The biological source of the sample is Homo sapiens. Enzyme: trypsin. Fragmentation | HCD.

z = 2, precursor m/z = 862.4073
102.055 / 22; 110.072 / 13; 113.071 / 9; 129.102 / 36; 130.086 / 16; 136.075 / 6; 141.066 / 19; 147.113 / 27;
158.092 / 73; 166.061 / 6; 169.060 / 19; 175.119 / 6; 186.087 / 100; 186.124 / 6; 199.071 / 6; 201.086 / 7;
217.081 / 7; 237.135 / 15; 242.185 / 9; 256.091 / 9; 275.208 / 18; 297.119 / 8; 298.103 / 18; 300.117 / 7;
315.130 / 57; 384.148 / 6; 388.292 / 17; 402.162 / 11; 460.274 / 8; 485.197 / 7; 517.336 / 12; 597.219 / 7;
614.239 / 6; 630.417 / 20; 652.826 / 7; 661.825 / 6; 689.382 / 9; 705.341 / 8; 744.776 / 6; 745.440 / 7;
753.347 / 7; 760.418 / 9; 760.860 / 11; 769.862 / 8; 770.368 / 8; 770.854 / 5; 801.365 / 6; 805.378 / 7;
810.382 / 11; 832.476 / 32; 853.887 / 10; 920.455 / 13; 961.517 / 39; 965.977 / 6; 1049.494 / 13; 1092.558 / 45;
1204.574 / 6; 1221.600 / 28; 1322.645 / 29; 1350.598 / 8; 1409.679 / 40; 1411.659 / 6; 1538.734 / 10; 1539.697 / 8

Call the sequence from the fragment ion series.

Precursor m/z 862.4073 at 2+ works out to 1722.800 Da neutral mass.

We read the y series from the C-terminus, starting from water plus a proton (19.018):
y1 147.113: +128.095 = K
y2 275.208: +128.095 = K
y3 388.292: +113.084 = L/I
y4 517.336: +129.044 = E
y5 630.417: +113.081 = L/I
y6 745.440: +115.023 = D
y7 832.476: +87.036 = S
y8 961.517: +129.041 = E
y9 1092.558: +131.041 = M
y10 1221.600: +129.042 = E
y11 1322.645: +101.045 = T
y12 1409.679: +87.034 = S
y13 1538.734: +129.055 = E
Interval from the last y ion to the full peptide (MH+): 185.07 = a mass that would fit A + N, or G + Q

In the b series, reading runs from the N-terminus and begins at a proton (1.007):
b2 186.087: +185.080 = a mass that would fit A + N, or G + Q
b3 315.130: +129.043 = E
b4 402.162: +87.032 = S

Together the steps give [gap 185.080]ESTEMESDLELKK, with each open stretch written as its mass. Each L may be isoleucine.

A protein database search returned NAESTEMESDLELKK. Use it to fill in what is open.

- NA: calculated 185.080, observed 185.080
The whole peptide comes to 1722.798 Da, against 1722.800 measured.

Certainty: 0.99
Peak labels: E immonium (102.06), y1-H2O (129.10), y1-NH3 (130.09), y1 (147.11), a2 (158.09), b2-NH3 (169.06), b2 (186.09), internal ES-H2O (199.07), internal AE (201.09), internal ES (217.08), internal LK (242.19), y2 (275.21), b3-H2O (297.12), b3-NH3 (298.10), b3 (315.13), b4-H2O (384.15), y3 (388.29), b4 (402.16), b5-H2O (485.20), y4 (517.34), b6-H2O (614.24), y5 (630.42), y11-H2O 2+ (652.83), y11 2+ (661.83), y12 2+ (705.34), y6 (745.44), y13-H2O 2+ (760.86), y13 2+ (769.86), y13 2+ isotope (770.37), y14 2+ (805.38), y7 (832.48), precursor-NH3 2+ (853.89), y8 (961.52), y9 (1092.56), y10-NH3 (1204.57), y10 (1221.60), y11 (1322.65), y12 (1409.68), y13 (1538.73)